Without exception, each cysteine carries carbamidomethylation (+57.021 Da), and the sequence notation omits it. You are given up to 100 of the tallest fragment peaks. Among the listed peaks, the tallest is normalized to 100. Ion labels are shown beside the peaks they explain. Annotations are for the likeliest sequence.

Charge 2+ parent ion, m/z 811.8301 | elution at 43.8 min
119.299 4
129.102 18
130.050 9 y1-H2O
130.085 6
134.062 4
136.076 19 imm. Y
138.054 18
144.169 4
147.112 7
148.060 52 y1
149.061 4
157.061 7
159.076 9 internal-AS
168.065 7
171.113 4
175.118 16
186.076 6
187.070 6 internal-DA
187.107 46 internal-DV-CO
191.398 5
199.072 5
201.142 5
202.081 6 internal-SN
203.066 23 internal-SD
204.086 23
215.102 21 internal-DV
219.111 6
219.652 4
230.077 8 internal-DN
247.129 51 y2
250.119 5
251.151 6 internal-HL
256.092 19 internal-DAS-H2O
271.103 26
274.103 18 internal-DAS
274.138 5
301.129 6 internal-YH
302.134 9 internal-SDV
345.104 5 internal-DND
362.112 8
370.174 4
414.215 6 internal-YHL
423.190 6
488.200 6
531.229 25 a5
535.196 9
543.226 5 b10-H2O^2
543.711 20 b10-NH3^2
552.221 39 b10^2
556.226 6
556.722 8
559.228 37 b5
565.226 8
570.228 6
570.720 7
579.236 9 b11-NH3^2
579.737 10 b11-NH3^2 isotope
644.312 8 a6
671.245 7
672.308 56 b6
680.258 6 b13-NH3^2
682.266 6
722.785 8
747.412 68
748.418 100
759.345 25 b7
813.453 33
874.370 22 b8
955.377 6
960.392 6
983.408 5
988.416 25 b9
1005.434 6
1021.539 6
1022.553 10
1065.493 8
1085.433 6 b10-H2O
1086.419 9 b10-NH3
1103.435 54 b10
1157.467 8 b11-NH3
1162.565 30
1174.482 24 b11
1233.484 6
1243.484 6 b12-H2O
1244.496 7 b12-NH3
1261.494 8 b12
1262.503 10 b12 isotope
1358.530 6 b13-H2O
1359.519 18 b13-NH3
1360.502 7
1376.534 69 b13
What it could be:
#1 GSNYHLSDNDASDVE 0.99
Elemental formula: C65H95N19O30; Monoisotopic mass: 1621.6492 Da; Error: -2.2 ppm; Bond coverage: 10 of 14; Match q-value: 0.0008; Species: Mus musculus; Neutral mass: 1621.646 Da; Stretches of unproven order: G1-H5

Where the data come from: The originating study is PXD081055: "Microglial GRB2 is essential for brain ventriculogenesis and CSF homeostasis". Species: Mus musculus. Sample conditions: material: whole brain; genotype: wild type (Grb2 fl/fl control). enzyme=trypsin. The mass spectrometer used was Q Exactive Plus, with HCD as the fragmentation method.